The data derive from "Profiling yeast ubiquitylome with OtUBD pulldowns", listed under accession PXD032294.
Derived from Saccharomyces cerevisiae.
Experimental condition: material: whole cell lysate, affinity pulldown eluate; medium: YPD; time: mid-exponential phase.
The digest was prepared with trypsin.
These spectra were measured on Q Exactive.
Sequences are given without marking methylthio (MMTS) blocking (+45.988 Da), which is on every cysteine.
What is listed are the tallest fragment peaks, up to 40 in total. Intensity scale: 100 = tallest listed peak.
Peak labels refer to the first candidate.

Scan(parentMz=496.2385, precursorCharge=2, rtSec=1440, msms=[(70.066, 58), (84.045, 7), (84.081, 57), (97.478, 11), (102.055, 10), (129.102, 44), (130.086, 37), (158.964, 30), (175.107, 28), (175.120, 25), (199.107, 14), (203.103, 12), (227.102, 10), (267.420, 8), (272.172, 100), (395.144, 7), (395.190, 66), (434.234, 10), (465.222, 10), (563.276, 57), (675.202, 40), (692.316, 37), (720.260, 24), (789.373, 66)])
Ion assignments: 175.120 = y1; 434.234 = y4; 563.276 = y5; 692.316 = y6; 789.373 = y7; 395.190 = y7++; 203.103 = b2; 175.107 = a2; 199.107 = internal TP; 227.102 = internal PE; 70.066 = immonium P; 84.045 = immonium E-H2O; 102.055 = immonium E
Putative peptide: TTPEETTGR - 0.99
PTMs: none
Formula: C39H66N12O18
Calculated mass: 990.4618 Da
Bonds covered: 5 of 8
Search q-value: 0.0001
From protein: DNA polymerase delta subunit 3 (POL32, P47110)
Species: Saccharomyces cerevisiae